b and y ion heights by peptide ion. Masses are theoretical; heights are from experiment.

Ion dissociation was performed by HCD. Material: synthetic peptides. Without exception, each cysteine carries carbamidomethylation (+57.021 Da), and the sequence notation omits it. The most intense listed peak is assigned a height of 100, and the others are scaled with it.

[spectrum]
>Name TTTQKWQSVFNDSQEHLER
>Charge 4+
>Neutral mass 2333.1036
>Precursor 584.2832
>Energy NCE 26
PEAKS
#1 productMz: 175.119 | h: 8 | ann: y1
#2 productMz: 203.103 | h: 28 | ann: b2
#3 productMz: 304.162 | h: 4 | ann: y2
#4 productMz: 417.246 | h: 6 | ann: y3
#5 productMz: 425.530 | h: 3 | ann: y10(3+)
#6 productMz: 437.725 | h: 4 | ann: b7(2+)
#7 productMz: 449.723 | h: 8 | ann: y7(2+)
#8 productMz: 507.236 | h: 9 | ann: y8(2+)
#9 productMz: 530.775 | h: 3 | ann: b9(2+)
#10 productMz: 564.257 | h: 25 | ann: y9(2+)
#11 productMz: 634.975 | h: 14 | ann: y15(3+)
#12 productMz: 637.792 | h: 66 | ann: y10(2+)
#13 productMz: 677.657 | h: 11 | ann: b17(3+)
#14 productMz: 677.661 | h: 11 | ann: y16(3+)
#15 productMz: 683.347 | h: 6 | ann: y5
#16 productMz: 687.326 | h: 13 | ann: y11(2+)
#17 productMz: 711.343 | h: 100 | ann: y17(3+)
#18 productMz: 730.842 | h: 23 | ann: y12(2+)
#19 productMz: 745.026 | h: 12 | ann: y18(3+)
#20 productMz: 746.383 | h: 13 | ann: b6
#21 productMz: 794.871 | h: 5 | ann: y13(2+)
#22 productMz: 811.406 | h: 4 | ann: y6
#23 productMz: 874.442 | h: 3 | ann: b7
#24 productMz: 887.911 | h: 11 | ann: y14(2+)
#25 productMz: 898.438 | h: 3 | ann: y7
#26 productMz: 951.958 | h: 6 | ann: y15(2+)
#27 productMz: 961.474 | h: 3 | ann: b8
#28 productMz: 1060.542 | h: 4 | ann: b9
#29 productMz: 1127.508 | h: 3 | ann: y9
#30 productMz: 1902.909 | h: 3 | ann: y15

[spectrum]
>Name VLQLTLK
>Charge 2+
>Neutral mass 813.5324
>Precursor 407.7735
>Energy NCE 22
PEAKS
#1 productMz: 147.113 | h: 10 | ann: y1
#2 productMz: 213.160 | h: 34 | ann: b2
#3 productMz: 260.197 | h: 3 | ann: y2
#4 productMz: 341.218 | h: 6 | ann: b3
#5 productMz: 358.239 | h: 10 | ann: y6(2+)
#6 productMz: 361.245 | h: 4 | ann: y3
#7 productMz: 602.387 | h: 100 | ann: y5
#8 productMz: 715.471 | h: 37 | ann: y6

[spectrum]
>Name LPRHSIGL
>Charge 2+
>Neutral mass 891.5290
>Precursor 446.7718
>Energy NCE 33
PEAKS
#1 productMz: 132.102 | h: 30 | ann: y1
#2 productMz: 189.123 | h: 39 | ann: y2
#3 productMz: 211.144 | h: 2 | ann: b2
#4 productMz: 252.656 | h: 13 | ann: b4(2+)
#5 productMz: 296.172 | h: 71 | ann: b5(2+)
#6 productMz: 302.207 | h: 3 | ann: y3
#7 productMz: 352.714 | h: 9 | ann: b6(2+)
#8 productMz: 367.245 | h: 13 | ann: b3
#9 productMz: 381.224 | h: 29 | ann: b7(2+)
#10 productMz: 390.230 | h: 53 | ann: y7(2+)
#11 productMz: 504.304 | h: 28 | ann: b4
#12 productMz: 526.298 | h: 5 | ann: y5
#13 productMz: 591.336 | h: 100 | ann: b5
#14 productMz: 682.399 | h: 15 | ann: y6
#15 productMz: 704.420 | h: 21 | ann: b6
#16 productMz: 761.442 | h: 24 | ann: b7
#17 productMz: 779.452 | h: 73 | ann: y7

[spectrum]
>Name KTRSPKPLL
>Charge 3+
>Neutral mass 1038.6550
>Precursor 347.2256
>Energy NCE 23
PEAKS
#1 productMz: 132.102 | h: 83 | ann: y1
#2 productMz: 237.145 | h: 1 | ann: b4(2+)
#3 productMz: 245.186 | h: 4 | ann: y2
#4 productMz: 349.719 | h: 7 | ann: b6(2+)
#5 productMz: 398.245 | h: 12 | ann: b7(2+)
#6 productMz: 405.763 | h: 4 | ann: y7(2+)
#7 productMz: 454.787 | h: 80 | ann: b8(2+)
#8 productMz: 456.287 | h: 100 | ann: y8(2+)
#9 productMz: 567.386 | h: 2 | ann: y5
#10 productMz: 570.336 | h: 16 | ann: b5
#11 productMz: 654.419 | h: 2 | ann: y6
#12 productMz: 698.431 | h: 10 | ann: b6
#13 productMz: 795.484 | h: 2 | ann: b7

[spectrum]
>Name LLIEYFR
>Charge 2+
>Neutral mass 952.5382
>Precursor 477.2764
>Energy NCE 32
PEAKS
#1 productMz: 175.119 | h: 23 | ann: y1
#2 productMz: 227.175 | h: 29 | ann: b2
#3 productMz: 322.187 | h: 6 | ann: y2
#4 productMz: 485.251 | h: 29 | ann: y3
#5 productMz: 614.293 | h: 37 | ann: y4
#6 productMz: 727.377 | h: 100 | ann: y5
#7 productMz: 840.461 | h: 17 | ann: y6

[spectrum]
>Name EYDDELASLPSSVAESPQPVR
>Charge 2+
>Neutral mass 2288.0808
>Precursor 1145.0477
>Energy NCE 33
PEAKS
#1 productMz: 175.119 | h: 2 | ann: y1
#2 productMz: 293.113 | h: 1 | ann: b2
#3 productMz: 371.240 | h: 6 | ann: y3
#4 productMz: 408.140 | h: 1 | ann: b3
#5 productMz: 499.299 | h: 1 | ann: y4
#6 productMz: 523.167 | h: 6 | ann: b4
#7 productMz: 596.352 | h: 8 | ann: y5
#8 productMz: 627.328 | h: 1 | ann: y12(2+)
#9 productMz: 652.210 | h: 5 | ann: b5
#10 productMz: 683.383 | h: 13 | ann: y6
#11 productMz: 765.294 | h: 5 | ann: b6
#12 productMz: 812.426 | h: 3 | ann: y7
#13 productMz: 836.331 | h: 3 | ann: b7
#14 productMz: 883.463 | h: 9 | ann: y8
#15 productMz: 923.363 | h: 2 | ann: b8
#16 productMz: 982.532 | h: 3 | ann: y9
#17 productMz: 1036.447 | h: 1 | ann: b9
#18 productMz: 1069.564 | h: 3 | ann: y10
#19 productMz: 1156.596 | h: 3 | ann: y11
#20 productMz: 1253.648 | h: 100 | ann: y12
#21 productMz: 1366.733 | h: 11 | ann: y13
#22 productMz: 1453.765 | h: 15 | ann: y14
#23 productMz: 1524.802 | h: 9 | ann: y15
#24 productMz: 1637.886 | h: 1 | ann: y16

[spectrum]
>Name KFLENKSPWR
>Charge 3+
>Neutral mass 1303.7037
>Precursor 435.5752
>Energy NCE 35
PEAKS
#1 productMz: 175.119 | h: 30 | ann: y1
#2 productMz: 229.629 | h: 22 | ann: y3(2+)
#3 productMz: 273.145 | h: 4 | ann: y4(2+)
#4 productMz: 276.171 | h: 3 | ann: b2
#5 productMz: 337.193 | h: 2 | ann: y5(2+)
#6 productMz: 361.198 | h: 16 | ann: y2
#7 productMz: 389.255 | h: 5 | ann: b3
#8 productMz: 394.214 | h: 4 | ann: y6(2+)
#9 productMz: 424.237 | h: 2 | ann: b7(2+)
#10 productMz: 458.251 | h: 100 | ann: y3
#11 productMz: 458.735 | h: 3 | ann: y7(2+)
#12 productMz: 515.277 | h: 9 | ann: y8(2+)
#13 productMz: 518.297 | h: 4 | ann: b4
#14 productMz: 545.283 | h: 57 | ann: y4
#15 productMz: 588.812 | h: 5 | ann: y9(2+)
#16 productMz: 632.340 | h: 3 | ann: b5
#17 productMz: 673.378 | h: 8 | ann: y5
#18 productMz: 760.435 | h: 2 | ann: b6
#19 productMz: 787.421 | h: 10 | ann: y6
#20 productMz: 847.467 | h: 1 | ann: b7
#21 productMz: 916.464 | h: 10 | ann: y7
#22 productMz: 1029.548 | h: 1 | ann: y8

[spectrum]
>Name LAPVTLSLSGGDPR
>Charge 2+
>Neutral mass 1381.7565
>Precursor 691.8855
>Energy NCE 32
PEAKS
#1 productMz: 175.119 | h: 4 | ann: y1
#2 productMz: 185.128 | h: 6 | ann: b2
#3 productMz: 272.172 | h: 100 | ann: y2
#4 productMz: 282.181 | h: 5 | ann: b3
#5 productMz: 381.250 | h: 2 | ann: b4
#6 productMz: 387.199 | h: 1 | ann: y3
#7 productMz: 444.220 | h: 2 | ann: y4
#8 productMz: 482.297 | h: 2 | ann: b5
#9 productMz: 501.242 | h: 10 | ann: y5
#10 productMz: 588.274 | h: 21 | ann: y6
#11 productMz: 595.381 | h: 1 | ann: b6
#12 productMz: 599.825 | h: 13 | ann: y12(2+)
#13 productMz: 635.344 | h: 1 | ann: y13(2+)
#14 productMz: 682.413 | h: 1 | ann: b7
#15 productMz: 701.358 | h: 12 | ann: y7
#16 productMz: 788.390 | h: 31 | ann: y8
#17 productMz: 901.474 | h: 14 | ann: y9
#18 productMz: 939.551 | h: 1 | ann: b10
#19 productMz: 1002.521 | h: 32 | ann: y10
#20 productMz: 1101.590 | h: 6 | ann: y11
#21 productMz: 1198.643 | h: 8 | ann: y12
#22 productMz: 1269.680 | h: 1 | ann: y13

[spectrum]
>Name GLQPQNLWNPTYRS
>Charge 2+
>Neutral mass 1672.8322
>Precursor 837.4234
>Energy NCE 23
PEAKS
#1 productMz: 171.113 | h: 11 | ann: b2
#2 productMz: 262.151 | h: 5 | ann: y2
#3 productMz: 299.171 | h: 17 | ann: b3
#4 productMz: 396.224 | h: 1 | ann: b4
#5 productMz: 425.214 | h: 4 | ann: y3
#6 productMz: 524.283 | h: 1 | ann: b5
#7 productMz: 526.262 | h: 1 | ann: y4
#8 productMz: 623.315 | h: 42 | ann: y5
#9 productMz: 638.326 | h: 2 | ann: b6
#10 productMz: 639.815 | h: 2 | ann: y10(2+)
#11 productMz: 688.341 | h: 100 | ann: y11(2+)
#12 productMz: 737.358 | h: 26 | ann: y6
#13 productMz: 751.410 | h: 6 | ann: b7
#14 productMz: 752.371 | h: 8 | ann: y12(2+)
#15 productMz: 784.902 | h: 3 | ann: b13(2+)
#16 productMz: 923.437 | h: 29 | ann: y7
#17 productMz: 937.489 | h: 6 | ann: b8
#18 productMz: 1036.521 | h: 9 | ann: y8
#19 productMz: 1051.532 | h: 6 | ann: b9
#20 productMz: 1150.564 | h: 11 | ann: y9
#21 productMz: 1249.632 | h: 1 | ann: b11
#22 productMz: 1278.623 | h: 2 | ann: y10
#23 productMz: 1375.675 | h: 61 | ann: y11
#24 productMz: 1503.734 | h: 1 | ann: y12

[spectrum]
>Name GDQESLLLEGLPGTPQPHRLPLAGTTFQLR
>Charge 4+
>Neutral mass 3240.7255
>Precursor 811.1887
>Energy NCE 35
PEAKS
#1 productMz: 173.056 | h: 8 | ann: b2
#2 productMz: 175.119 | h: 16 | ann: y1
#3 productMz: 288.203 | h: 1 | ann: y2
#4 productMz: 301.114 | h: 10 | ann: b3
#5 productMz: 416.262 | h: 2 | ann: y3
#6 productMz: 430.157 | h: 7 | ann: b4
#7 productMz: 517.189 | h: 2 | ann: b5
#8 productMz: 563.330 | h: 3 | ann: y4
#9 productMz: 611.348 | h: 2 | ann: y16(3+)
#10 productMz: 630.273 | h: 5 | ann: b6
#11 productMz: 664.378 | h: 3 | ann: y5
#12 productMz: 686.907 | h: 4 | ann: y12(2+)
#13 productMz: 696.388 | h: 5 | ann: y19(3+)
#14 productMz: 743.357 | h: 4 | ann: b7
#15 productMz: 755.436 | h: 5 | ann: y13(2+)
#16 productMz: 765.425 | h: 3 | ann: y6
#17 productMz: 803.962 | h: 48 | ann: y14(2+)
#18 productMz: 822.447 | h: 9 | ann: y7
#19 productMz: 856.441 | h: 2 | ann: b8
#20 productMz: 867.992 | h: 3 | ann: y15(2+)
#21 productMz: 893.484 | h: 11 | ann: y8
#22 productMz: 916.518 | h: 51 | ann: y16(2+)
#23 productMz: 967.042 | h: 3 | ann: y17(2+)
#24 productMz: 985.517 | h: 2 | ann: b28(3+)
#25 productMz: 995.553 | h: 15 | ann: y18(2+)
#26 productMz: 1006.568 | h: 4 | ann: y9
#27 productMz: 1044.079 | h: 100 | ann: y19(2+)
#28 productMz: 1100.621 | h: 1 | ann: y20(2+)
#29 productMz: 1103.621 | h: 17 | ann: y10
#30 productMz: 1129.132 | h: 12 | ann: y21(2+)
#31 productMz: 1193.653 | h: 9 | ann: y22(2+)
#32 productMz: 1216.705 | h: 6 | ann: y11
#33 productMz: 1250.195 | h: 4 | ann: y23(2+)

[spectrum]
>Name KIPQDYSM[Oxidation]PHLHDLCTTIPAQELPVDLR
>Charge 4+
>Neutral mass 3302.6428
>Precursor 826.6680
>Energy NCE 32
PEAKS
#1 productMz: 175.119 | h: 20 | ann: y1
#2 productMz: 242.186 | h: 9 | ann: b2
#3 productMz: 288.203 | h: 100 | ann: y2
#4 productMz: 300.179 | h: 12 | ann: y5(2+)
#5 productMz: 403.230 | h: 8 | ann: y3
#6 productMz: 485.272 | h: 3 | ann: y8(2+)
#7 productMz: 502.298 | h: 3 | ann: y4
#8 productMz: 564.612 | h: 7 | ann: b14(3+)
#9 productMz: 569.317 | h: 54 | ann: y10(2+)
#10 productMz: 582.325 | h: 9 | ann: b5
#11 productMz: 599.351 | h: 94 | ann: y5
#12 productMz: 617.955 | h: 4 | ann: b15(3+)
#13 productMz: 712.435 | h: 34 | ann: y6
#14 productMz: 789.872 | h: 8 | ann: b13(2+)
#15 productMz: 841.478 | h: 26 | ann: y7
#16 productMz: 846.414 | h: 15 | ann: b14(2+)
#17 productMz: 926.429 | h: 8 | ann: b15(2+)
#18 productMz: 969.536 | h: 31 | ann: y8
#19 productMz: 979.455 | h: 6 | ann: b8
#20 productMz: 1027.477 | h: 14 | ann: b17(2+)
#21 productMz: 1040.573 | h: 19 | ann: y9
#22 productMz: 1076.508 | h: 8 | ann: b9
#23 productMz: 1084.019 | h: 13 | ann: b18(2+)
#24 productMz: 1137.626 | h: 95 | ann: y10

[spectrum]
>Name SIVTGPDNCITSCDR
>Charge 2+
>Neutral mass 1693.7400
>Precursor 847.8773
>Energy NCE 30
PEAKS
#1 productMz: 175.119 | h: 11 | ann: y1
#2 productMz: 201.123 | h: 100 | ann: b2
#3 productMz: 290.146 | h: 6 | ann: y2
#4 productMz: 300.192 | h: 33 | ann: b3
#5 productMz: 401.239 | h: 18 | ann: b4
#6 productMz: 450.177 | h: 12 | ann: y3
#7 productMz: 458.261 | h: 5 | ann: b5
#8 productMz: 513.211 | h: 1 | ann: y8(2+)
#9 productMz: 537.209 | h: 35 | ann: y4
#10 productMz: 619.250 | h: 58 | ann: y10(2+)
#11 productMz: 638.256 | h: 58 | ann: y5
#12 productMz: 647.761 | h: 52 | ann: y11(2+)
#13 productMz: 698.285 | h: 64 | ann: y12(2+)
#14 productMz: 747.819 | h: 29 | ann: y13(2+)
#15 productMz: 751.340 | h: 26 | ann: y6
#16 productMz: 804.361 | h: 1 | ann: y14(2+)
#17 productMz: 911.371 | h: 22 | ann: y7
#18 productMz: 944.414 | h: 1 | ann: b9
#19 productMz: 1025.414 | h: 24 | ann: y8
#20 productMz: 1140.441 | h: 9 | ann: y9
#21 productMz: 1237.494 | h: 58 | ann: y10
#22 productMz: 1294.515 | h: 66 | ann: y11
#23 productMz: 1395.563 | h: 48 | ann: y12
#24 productMz: 1494.631 | h: 9 | ann: y13

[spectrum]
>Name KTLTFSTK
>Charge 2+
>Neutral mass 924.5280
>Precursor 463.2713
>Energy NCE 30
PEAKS
#1 productMz: 147.113 | h: 44 | ann: y1
#2 productMz: 230.150 | h: 11 | ann: b2
#3 productMz: 248.160 | h: 13 | ann: y2
#4 productMz: 335.193 | h: 19 | ann: y3
#5 productMz: 343.234 | h: 6 | ann: b3
#6 productMz: 482.261 | h: 20 | ann: y4
#7 productMz: 583.309 | h: 50 | ann: y5
#8 productMz: 591.350 | h: 2 | ann: b5
#9 productMz: 696.393 | h: 53 | ann: y6
#10 productMz: 779.430 | h: 25 | ann: b7
#11 productMz: 797.440 | h: 100 | ann: y7

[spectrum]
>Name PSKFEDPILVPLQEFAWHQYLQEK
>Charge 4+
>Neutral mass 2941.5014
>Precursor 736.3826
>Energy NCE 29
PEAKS
#1 productMz: 147.113 | h: 3 | ann: y1
#2 productMz: 157.097 | h: 1 | ann: b3(2+)
#3 productMz: 185.092 | h: 1 | ann: b2
#4 productMz: 276.155 | h: 3 | ann: y2
#5 productMz: 313.187 | h: 2 | ann: b3
#6 productMz: 352.666 | h: 4 | ann: b6(2+)
#7 productMz: 401.193 | h: 10 | ann: b7(2+)
#8 productMz: 404.214 | h: 3 | ann: y3
#9 productMz: 457.735 | h: 25 | ann: b8(2+)
#10 productMz: 460.255 | h: 1 | ann: b4
#11 productMz: 473.243 | h: 1 | ann: y7(2+)
#12 productMz: 514.277 | h: 26 | ann: b9(2+)
#13 productMz: 517.298 | h: 2 | ann: y4
#14 productMz: 563.811 | h: 10 | ann: b10(2+)
#15 productMz: 566.283 | h: 1 | ann: y8(2+)
#16 productMz: 589.298 | h: 4 | ann: b5
#17 productMz: 601.801 | h: 1 | ann: y9(2+)
#18 productMz: 606.305 | h: 42 | ann: y14(3+)
#19 productMz: 639.328 | h: 6 | ann: y15(3+)
#20 productMz: 675.336 | h: 2 | ann: y10(2+)
#21 productMz: 680.361 | h: 4 | ann: y5
#22 productMz: 704.325 | h: 9 | ann: b6
#23 productMz: 739.857 | h: 3 | ann: y11(2+)
#24 productMz: 747.069 | h: 1 | ann: y18(3+)
#25 productMz: 801.378 | h: 5 | ann: b7
#26 productMz: 803.886 | h: 10 | ann: y12(2+)
#27 productMz: 808.420 | h: 4 | ann: y6
#28 productMz: 809.411 | h: 2 | ann: b20(3+)
#29 productMz: 860.428 | h: 6 | ann: y13(2+)
#30 productMz: 908.954 | h: 100 | ann: y14(2+)
#31 productMz: 914.462 | h: 14 | ann: b8
#32 productMz: 945.479 | h: 5 | ann: y7
#33 productMz: 958.489 | h: 13 | ann: y15(2+)
#34 productMz: 1015.031 | h: 11 | ann: y16(2+)
#35 productMz: 1027.546 | h: 13 | ann: b9
#36 productMz: 1126.614 | h: 9 | ann: b10
#37 productMz: 1131.558 | h: 3 | ann: y8
#38 productMz: 1202.595 | h: 2 | ann: y9
#39 productMz: 1349.664 | h: 2 | ann: y10
#40 productMz: 1478.706 | h: 1 | ann: y11